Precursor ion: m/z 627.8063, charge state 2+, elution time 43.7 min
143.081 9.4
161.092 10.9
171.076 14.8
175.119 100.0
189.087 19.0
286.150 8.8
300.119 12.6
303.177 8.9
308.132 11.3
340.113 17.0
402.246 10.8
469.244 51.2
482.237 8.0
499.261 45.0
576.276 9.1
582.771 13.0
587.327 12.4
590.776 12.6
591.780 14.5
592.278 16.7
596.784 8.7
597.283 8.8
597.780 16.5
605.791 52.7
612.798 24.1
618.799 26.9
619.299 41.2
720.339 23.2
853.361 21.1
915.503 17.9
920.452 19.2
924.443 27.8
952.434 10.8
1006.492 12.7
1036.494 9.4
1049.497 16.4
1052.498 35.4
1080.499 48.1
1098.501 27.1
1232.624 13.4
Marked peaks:
y1 +R: 175.119
y2 +Q: 303.177
y3 +V: 402.246
y5 +AN: 587.327
y8 +SLQ: 915.503
b2 +ST: 189.087
b3 +E(na): 340.113
b8: 853.361
b9 +V: 952.434
b10 +Q: 1080.499
y2-NH3: 286.150
y4-NH3: 499.261
y9-NH3: 1049.497
b2-H2O: 171.076
a2: 161.092
a9: 924.443
a10: 1052.498
p-H2O^2: 618.799
p-NH3^2: 619.299
Call: STESLQANVQR and a sodium ion in place of a proton (+21.982 Da), position not fixed by the fragments
Conf.: 0.90
Neutral mass: 1253.598 Da

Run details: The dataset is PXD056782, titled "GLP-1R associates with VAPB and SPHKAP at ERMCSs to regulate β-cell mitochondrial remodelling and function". Sample: Rattus norvegicus. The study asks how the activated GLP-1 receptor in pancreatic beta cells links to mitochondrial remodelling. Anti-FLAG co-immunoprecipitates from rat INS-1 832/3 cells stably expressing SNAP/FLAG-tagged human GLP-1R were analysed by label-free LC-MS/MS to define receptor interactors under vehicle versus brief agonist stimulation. Sample details: material: beta cell line (insulinoma cells); extract: anti-FLAG co-immunoprecipitate, on-bead tryptic digest. Protease for the digest: trypsin. How were the spectra acquired? On Q Exactive, using HCD.